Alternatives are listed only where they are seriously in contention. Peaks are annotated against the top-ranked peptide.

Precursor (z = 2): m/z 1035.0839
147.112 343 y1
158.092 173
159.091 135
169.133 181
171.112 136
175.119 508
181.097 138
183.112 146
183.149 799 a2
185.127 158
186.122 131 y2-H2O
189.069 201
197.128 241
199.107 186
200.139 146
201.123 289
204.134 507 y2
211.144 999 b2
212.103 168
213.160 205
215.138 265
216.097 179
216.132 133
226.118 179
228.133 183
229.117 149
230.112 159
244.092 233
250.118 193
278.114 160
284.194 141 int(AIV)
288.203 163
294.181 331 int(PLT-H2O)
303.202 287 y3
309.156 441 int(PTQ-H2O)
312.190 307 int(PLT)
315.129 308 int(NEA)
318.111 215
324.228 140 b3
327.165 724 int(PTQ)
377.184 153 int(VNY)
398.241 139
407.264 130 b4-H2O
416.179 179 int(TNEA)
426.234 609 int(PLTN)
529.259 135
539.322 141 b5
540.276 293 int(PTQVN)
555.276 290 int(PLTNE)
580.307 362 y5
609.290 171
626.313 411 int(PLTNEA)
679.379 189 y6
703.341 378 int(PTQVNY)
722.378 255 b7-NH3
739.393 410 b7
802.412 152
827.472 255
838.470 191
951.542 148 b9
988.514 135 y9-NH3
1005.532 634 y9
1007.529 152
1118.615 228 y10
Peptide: LPLTNEAIVIPTQVNYVGK
How sure: 99%
Modified residues: none
Chemical formula: C95H157N23O28
Share of listed intensity explained: 62%
Backbone bonds with an ion: 11 of 18
Residues the ladder does not order: L1-P2, T4-N5, E6-A7, I8-V9, P11-Q13, N15-Y16

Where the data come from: Digestion enzyme: trypsin. These are HCD spectra.